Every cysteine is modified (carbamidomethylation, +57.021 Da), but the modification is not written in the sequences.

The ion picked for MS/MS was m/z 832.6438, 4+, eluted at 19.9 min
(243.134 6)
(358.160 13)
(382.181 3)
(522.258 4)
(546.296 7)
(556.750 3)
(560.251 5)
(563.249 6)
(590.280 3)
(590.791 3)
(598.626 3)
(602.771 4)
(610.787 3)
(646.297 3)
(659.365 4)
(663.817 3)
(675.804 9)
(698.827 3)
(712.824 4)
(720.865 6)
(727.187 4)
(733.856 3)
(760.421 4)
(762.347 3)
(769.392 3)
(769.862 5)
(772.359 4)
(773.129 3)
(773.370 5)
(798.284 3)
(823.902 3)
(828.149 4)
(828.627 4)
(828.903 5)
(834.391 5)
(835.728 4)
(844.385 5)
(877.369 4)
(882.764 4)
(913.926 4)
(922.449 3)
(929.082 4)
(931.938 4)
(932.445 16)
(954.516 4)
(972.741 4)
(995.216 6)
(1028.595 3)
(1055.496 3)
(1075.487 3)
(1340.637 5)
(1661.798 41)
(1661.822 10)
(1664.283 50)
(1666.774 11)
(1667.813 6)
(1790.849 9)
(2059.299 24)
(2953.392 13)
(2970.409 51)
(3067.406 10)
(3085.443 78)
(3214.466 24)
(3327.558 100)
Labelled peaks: [(546.296, "y5"), (760.421, "y7"), (954.516, "y9"), (522.258, "y14 3+"), (1661.798, "y15"), (1790.849, "y16"), (2970.409, "y27"), (3085.443, "y28"), (3214.466, "y29"), (243.134, "b2"), (358.160, "b3"), (560.251, "b10 2+"), (610.787, "b11 2+"), (733.856, "b13 2+"), (1666.774, "b15"), (2953.392, "b27"), (922.449, "y17-H2O 2+"), (3067.406, "y28-H2O"), (675.804, "b12-NH3 2+"), (828.149, "precursor-H2O 4+"), (1664.283, "precursor 2+"), (3327.558, "precursor")]
Best hit: IEDPNDANHLTFVAEPFENGYGHTLGNSLR, 90%
Modifications: none; Monoisotopic mass: 3326.5592 Da; Bonds covered: 13 of 29; Measured neutral mass: 3326.546 Da; Order not shown by the fragments: P4-L10, F12-V13, F17-Y21, G22-H23, T24-L25, G26-N27, S28-R30

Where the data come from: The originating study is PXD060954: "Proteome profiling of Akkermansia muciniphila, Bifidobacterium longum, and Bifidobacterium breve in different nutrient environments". Species: Akkermansia muciniphila ATCC BAA-835. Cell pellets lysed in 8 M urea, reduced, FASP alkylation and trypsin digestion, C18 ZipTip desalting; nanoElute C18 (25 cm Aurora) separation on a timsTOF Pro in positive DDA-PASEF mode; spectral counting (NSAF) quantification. Sample conditions: strain: ATCC BAA-835; treatment: monoculture; medium: BHI base medium; material: cell pellet; time: 24 h. Protein cleavage by trypsin. Tandem mass spectra were obtained on timsTOF Pro.